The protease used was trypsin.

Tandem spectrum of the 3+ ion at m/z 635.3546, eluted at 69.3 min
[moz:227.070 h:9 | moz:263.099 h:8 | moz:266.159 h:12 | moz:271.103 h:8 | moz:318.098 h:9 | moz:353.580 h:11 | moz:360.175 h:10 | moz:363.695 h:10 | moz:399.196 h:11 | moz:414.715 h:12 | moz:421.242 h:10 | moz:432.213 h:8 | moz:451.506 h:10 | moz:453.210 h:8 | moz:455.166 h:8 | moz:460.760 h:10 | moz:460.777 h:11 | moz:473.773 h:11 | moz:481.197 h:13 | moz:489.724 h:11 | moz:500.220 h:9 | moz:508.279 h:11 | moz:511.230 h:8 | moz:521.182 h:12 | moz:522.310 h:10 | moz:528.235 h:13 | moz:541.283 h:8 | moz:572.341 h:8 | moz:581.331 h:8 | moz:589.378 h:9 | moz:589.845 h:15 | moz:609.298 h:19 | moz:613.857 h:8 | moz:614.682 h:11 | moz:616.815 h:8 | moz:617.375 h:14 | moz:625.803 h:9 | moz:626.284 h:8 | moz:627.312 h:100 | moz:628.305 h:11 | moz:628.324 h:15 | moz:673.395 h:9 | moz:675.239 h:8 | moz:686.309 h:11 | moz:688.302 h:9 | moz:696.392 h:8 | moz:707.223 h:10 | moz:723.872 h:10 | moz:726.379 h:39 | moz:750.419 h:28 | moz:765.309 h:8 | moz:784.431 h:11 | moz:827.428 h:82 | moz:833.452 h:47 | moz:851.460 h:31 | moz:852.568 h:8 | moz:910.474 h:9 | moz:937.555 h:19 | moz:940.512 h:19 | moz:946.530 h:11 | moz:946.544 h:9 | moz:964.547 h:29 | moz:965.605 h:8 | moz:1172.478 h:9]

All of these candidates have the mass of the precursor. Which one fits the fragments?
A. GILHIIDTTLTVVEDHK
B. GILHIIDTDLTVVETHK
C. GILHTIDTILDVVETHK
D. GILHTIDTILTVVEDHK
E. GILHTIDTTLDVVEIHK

D - GILHTIDTILTVVEDHK. Totals of matched b and y ions: 9 for A, 0 for B, 6 for C, 12 for D and 3 for E.

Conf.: near certain, 99%
Ion assignments: 363.695 (y6++), 399.196 (y3), 473.773 (b9-H2O++), 522.310 (b5), 528.235 (y4), 589.845 (b11++), 609.298 (y5-H2O), 617.375 (b6-H2O), 627.312 (y5), 726.379 (y6), 750.419 (b7), 827.428 (y7), 833.452 (b8-H2O), 851.460 (b8), 940.512 (y8), 946.530 (b9-H2O), 964.547 (b9)